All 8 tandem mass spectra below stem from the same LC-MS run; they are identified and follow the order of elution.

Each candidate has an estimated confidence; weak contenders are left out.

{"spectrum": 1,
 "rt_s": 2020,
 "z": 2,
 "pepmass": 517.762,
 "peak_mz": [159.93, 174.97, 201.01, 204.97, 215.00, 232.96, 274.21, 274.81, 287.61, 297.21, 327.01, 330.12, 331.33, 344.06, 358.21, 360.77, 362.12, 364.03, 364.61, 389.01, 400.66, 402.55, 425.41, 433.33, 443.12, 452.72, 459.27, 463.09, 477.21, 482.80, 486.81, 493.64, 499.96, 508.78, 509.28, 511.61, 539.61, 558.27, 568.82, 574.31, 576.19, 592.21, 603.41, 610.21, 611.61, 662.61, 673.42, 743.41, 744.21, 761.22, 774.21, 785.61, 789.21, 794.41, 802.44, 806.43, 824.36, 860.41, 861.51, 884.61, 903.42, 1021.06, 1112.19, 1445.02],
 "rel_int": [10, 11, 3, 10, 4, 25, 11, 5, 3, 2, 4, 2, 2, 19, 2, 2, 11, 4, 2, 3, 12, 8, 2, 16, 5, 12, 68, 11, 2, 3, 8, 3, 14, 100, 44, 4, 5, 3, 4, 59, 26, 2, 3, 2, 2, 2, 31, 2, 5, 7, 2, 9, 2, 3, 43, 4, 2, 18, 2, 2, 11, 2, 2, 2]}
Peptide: MTEVDGQVR, probability 99%
Theoretical neutral mass: 1033.4862 Da
Explained intensity: 69%
Bonds covered: 7 of 8
Species: Desulfonema magnum
Neutral mass: 1033.509 Da
Peak annotations: y1 (174.97), a2 (204.97), b2-H2O (215.00), b2 (232.96), y2 (274.21), y5 2+ (287.61), b3-H2O (344.06), b3 (362.12), b4-H2O (443.12), y8 2+ (452.72), y4 (459.27), precursor-H2O 2+ (508.78), b5-H2O (558.27), y5 (574.31), b5 (576.19), y6 (673.42), b7-NH3 (744.21), b7 (761.22), y7 (802.44), b8 (860.41), b8 isotope (861.51), y8 (903.42)

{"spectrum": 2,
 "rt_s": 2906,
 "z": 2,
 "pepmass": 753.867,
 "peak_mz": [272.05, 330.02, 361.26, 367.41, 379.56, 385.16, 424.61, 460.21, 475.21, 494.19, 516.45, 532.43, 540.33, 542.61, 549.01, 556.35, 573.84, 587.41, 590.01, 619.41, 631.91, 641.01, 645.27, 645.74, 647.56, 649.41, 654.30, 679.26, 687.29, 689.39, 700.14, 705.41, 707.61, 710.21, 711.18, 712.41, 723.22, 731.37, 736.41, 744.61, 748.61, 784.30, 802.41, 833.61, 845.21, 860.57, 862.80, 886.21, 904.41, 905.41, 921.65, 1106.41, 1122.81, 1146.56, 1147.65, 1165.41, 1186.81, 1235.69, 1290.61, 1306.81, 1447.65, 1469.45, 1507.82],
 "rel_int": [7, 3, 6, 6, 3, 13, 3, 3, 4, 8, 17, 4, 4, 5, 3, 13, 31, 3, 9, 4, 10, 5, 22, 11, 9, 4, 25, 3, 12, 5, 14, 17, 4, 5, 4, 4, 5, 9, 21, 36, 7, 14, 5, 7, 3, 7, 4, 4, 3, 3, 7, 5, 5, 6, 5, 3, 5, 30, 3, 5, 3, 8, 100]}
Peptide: SIC[+57.0215]PQHHMMLPR, probability 99%
Theoretical neutral mass: 1505.7054 Da
Explained intensity: 38%
Bonds covered: 8 of 11
Species: Desulfonema magnum
Neutral mass: 1505.719 Da
Peak annotations: b3 (361.26), y3-H2O (367.41), y3 (385.16), y4 (516.45), y9 2+ (573.84), y5 (647.56), y10 2+ (654.30), b6-H2O (705.41), precursor-H2O 2+ (744.61), y6 (784.30), b7 (860.57), y7 (921.65), y9 (1146.56), y9 isotope (1147.65), b10 (1235.69), y10 (1306.81)

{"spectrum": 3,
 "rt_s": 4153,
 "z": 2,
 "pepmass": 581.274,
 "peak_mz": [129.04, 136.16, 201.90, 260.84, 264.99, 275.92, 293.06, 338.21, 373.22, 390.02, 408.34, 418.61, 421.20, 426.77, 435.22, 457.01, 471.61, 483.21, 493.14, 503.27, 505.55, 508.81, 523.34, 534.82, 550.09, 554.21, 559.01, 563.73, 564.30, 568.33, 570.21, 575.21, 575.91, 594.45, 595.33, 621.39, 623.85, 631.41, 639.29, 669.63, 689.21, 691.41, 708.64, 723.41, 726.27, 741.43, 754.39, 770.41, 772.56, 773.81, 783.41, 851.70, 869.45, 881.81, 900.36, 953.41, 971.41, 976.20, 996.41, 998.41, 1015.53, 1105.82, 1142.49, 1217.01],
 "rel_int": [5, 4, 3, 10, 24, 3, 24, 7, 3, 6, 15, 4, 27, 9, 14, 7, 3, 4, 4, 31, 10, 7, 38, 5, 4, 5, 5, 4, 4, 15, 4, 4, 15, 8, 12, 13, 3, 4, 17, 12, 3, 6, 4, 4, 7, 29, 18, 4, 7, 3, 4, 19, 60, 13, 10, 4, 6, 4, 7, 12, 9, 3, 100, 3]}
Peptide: YEQFADFNK, probability 99%
Theoretical neutral mass: 1160.5138 Da
Explained intensity: 41%
Bonds covered: 6 of 8
Species: Desulfonema magnum
Neutral mass: 1160.533 Da
Peak annotations: b2 (293.06), y3 (408.34), b3 (421.20), y7 2+ (435.22), y4 (523.34), b4 (568.33), y5 (594.45), b5-H2O (621.39), b5 (639.29), y6-H2O (723.41), y6 (741.43), b6 (754.39), y7 (869.45), y8 or b8-NH3 (998.41), b8 (1015.53)

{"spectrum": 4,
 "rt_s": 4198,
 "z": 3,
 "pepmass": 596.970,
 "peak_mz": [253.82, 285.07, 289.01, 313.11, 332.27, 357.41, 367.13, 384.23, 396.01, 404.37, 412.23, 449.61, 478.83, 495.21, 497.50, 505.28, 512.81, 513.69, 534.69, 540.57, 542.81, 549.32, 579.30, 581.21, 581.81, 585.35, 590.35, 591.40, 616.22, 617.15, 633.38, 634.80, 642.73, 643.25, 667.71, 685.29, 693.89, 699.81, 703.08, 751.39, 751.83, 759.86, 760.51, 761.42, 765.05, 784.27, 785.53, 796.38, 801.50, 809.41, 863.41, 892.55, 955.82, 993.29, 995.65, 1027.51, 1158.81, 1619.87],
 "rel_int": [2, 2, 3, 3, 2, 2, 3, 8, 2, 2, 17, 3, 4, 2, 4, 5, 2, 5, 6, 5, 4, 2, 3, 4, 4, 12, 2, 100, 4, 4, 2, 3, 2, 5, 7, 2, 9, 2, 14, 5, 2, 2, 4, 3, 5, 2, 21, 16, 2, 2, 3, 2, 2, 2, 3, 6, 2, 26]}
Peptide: GITIATAHVEYQTDNR, probability 99%
Theoretical neutral mass: 1787.8802 Da
Explained intensity: 41%
Bonds covered: 6 of 15
Species: Desulfonema magnum
Neutral mass: 1787.888 Da
Peak annotations: y2 (289.01), b10 2+ (497.50), y4 (505.28), y9 2+ (581.21), precursor-H2O 3+ (591.40), y5-NH3 (616.22), y5 (633.38), b12 2+ (642.73), y12 2+ (703.08), y6 (796.38)

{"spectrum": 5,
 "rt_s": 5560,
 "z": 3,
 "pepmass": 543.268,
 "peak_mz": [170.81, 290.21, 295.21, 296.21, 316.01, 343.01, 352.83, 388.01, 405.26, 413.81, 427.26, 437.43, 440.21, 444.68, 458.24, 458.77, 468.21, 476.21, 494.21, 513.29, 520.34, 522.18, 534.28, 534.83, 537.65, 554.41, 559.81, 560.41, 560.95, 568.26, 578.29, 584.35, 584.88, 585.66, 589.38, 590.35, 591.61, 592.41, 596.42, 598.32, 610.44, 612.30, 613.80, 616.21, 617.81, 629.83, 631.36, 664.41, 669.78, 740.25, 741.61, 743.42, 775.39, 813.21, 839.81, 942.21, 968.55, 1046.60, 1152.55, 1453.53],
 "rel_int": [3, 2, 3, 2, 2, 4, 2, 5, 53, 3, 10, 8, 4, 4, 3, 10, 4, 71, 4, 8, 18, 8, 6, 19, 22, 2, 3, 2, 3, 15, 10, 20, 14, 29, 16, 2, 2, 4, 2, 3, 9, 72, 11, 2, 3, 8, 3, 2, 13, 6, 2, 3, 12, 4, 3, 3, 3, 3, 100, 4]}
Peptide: RYEQYLDALADDR, probability 99%
Theoretical neutral mass: 1626.7638 Da
Explained intensity: 63%
Bonds covered: 7 of 12
Species: Desulfonema magnum
Neutral mass: 1626.782 Da
Peak annotations: y2 (290.21), y5 2+ (295.21), y3 (405.26), b6 2+ (427.26), y8 2+ (444.68), y4-H2O (458.24), y4 (476.21), b8 2+ (520.34), precursor-H2O 3+ (537.65), b9-NH3 2+ or b9-H2O 2+ (568.26), y5 (589.38), b10 2+ (612.30), b11 2+ (669.78), b5 (740.25), y7 (775.39), b7 (968.55), b9 (1152.55)

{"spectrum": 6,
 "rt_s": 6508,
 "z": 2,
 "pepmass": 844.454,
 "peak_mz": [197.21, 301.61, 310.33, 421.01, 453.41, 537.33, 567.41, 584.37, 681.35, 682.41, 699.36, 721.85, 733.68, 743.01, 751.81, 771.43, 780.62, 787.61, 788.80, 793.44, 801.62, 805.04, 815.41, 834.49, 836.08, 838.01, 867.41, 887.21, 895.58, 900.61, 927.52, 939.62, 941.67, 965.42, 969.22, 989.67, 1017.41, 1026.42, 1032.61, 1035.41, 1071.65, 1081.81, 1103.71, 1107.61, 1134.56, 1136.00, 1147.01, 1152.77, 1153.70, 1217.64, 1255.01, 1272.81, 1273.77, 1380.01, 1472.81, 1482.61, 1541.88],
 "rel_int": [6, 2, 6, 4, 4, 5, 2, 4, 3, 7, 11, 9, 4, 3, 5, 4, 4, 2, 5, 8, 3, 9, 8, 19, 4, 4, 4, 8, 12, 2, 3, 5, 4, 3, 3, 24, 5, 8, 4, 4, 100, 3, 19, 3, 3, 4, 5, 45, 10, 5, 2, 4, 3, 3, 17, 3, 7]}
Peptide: LTNAALDPVSGIPEYK, probability 99%
Theoretical neutral mass: 1686.8829 Da
Explained intensity: 33%
Bonds covered: 7 of 15
Species: Desulfonema magnum
Neutral mass: 1686.893 Da
Peak annotations: b2-H2O (197.21), y2 (310.33), b5-H2O (453.41), b6-NH3 (567.41), b6 (584.37), b7-H2O (681.35), b7-NH3 (682.41), b7 (699.36), y7 (793.44), b9 (895.58), y9 (989.67), b12-H2O (1134.56), b12 (1152.77), b12 isotope (1153.70), y11 (1217.64), b15 (1541.88)

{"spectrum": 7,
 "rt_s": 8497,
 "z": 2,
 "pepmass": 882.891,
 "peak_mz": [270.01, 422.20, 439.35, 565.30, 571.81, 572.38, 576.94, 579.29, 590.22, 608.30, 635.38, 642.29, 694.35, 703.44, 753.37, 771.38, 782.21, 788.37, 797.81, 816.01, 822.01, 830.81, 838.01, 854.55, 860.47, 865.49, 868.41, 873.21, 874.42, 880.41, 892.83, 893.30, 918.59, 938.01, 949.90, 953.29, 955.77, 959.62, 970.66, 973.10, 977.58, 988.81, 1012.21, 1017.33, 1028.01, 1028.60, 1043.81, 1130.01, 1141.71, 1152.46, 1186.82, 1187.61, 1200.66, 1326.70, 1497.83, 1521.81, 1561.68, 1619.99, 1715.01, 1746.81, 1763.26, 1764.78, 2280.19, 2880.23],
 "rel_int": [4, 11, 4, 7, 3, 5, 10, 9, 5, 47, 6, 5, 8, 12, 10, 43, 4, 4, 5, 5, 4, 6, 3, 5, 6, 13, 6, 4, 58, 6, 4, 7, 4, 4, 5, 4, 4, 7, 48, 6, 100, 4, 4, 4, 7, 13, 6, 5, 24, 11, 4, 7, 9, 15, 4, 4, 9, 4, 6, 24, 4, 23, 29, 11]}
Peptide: GPLGNWYPWETMEGK, probability 99%
Theoretical neutral mass: 1763.7977 Da
Explained intensity: 38%
Bonds covered: 8 of 14
Species: Desulfonema magnum
Neutral mass: 1763.767 Da
Peak annotations: b5-NH3 (422.20), b5 (439.35), y5 (565.30), b6-NH3 (608.30), y6 (694.35), b7-NH3 (771.38), b7 (788.37), y14 2+ (854.55), b8-NH3 (868.41), y7 (880.41), y8-H2O (959.62), y8 (977.58), b10 (1200.66), y10 (1326.70), y12 (1497.83), b13 (1561.68)

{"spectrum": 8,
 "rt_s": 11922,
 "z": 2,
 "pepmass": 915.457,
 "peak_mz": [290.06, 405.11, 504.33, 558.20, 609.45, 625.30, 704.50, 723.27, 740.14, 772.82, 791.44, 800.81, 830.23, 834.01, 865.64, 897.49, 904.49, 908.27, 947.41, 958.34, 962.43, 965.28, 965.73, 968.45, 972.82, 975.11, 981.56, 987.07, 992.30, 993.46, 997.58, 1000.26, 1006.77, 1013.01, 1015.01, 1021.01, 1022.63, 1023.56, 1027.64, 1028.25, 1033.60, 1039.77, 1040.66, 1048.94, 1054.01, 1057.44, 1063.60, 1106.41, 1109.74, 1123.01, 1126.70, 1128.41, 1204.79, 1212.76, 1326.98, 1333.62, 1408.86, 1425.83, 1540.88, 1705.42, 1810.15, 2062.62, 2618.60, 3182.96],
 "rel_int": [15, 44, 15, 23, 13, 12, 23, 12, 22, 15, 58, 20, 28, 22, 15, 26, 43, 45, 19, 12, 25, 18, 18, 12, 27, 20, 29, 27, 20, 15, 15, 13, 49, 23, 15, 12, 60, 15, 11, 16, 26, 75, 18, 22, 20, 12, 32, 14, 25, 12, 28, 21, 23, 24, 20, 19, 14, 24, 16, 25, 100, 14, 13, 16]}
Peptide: GLNVLENWISSLVDDR, probability 99%
Theoretical neutral mass: 1828.9319 Da
Explained intensity: 36%
Bonds covered: 8 of 15
Species: Desulfonema magnum
Neutral mass: 1828.899 Da
Peak annotations: y2 (290.06), y3 (405.11), y4 (504.33), b6-NH3 (609.45), y6 (704.50), b7-NH3 (723.27), y7 (791.44), y8 (904.49), b9-NH3 (1022.63), b9-NH3 isotope (1023.56), b9 (1039.77), b9 isotope (1040.66), b10-NH3 (1109.74), b10 (1126.70), y10 (1204.79), b12 (1326.98), y11 (1333.62), b13-NH3 (1408.86), b13 (1425.83), b14 (1540.88)

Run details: Sample: Desulfonema magnum str. Montpellier. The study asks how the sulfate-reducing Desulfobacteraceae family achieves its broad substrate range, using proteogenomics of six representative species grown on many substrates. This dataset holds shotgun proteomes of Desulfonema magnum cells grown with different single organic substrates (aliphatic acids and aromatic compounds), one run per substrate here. Recorded for this sample: material: cells; medium: butyrate; extract: whole-cell lysate, in-solution tryptic digest (shotgun). Peptides were generated by digestion with trypsin. Spectrometer: Bruker Daltonics amaZon series. Low-resolution MS/MS; allow 0.5 m/z on fragment masses.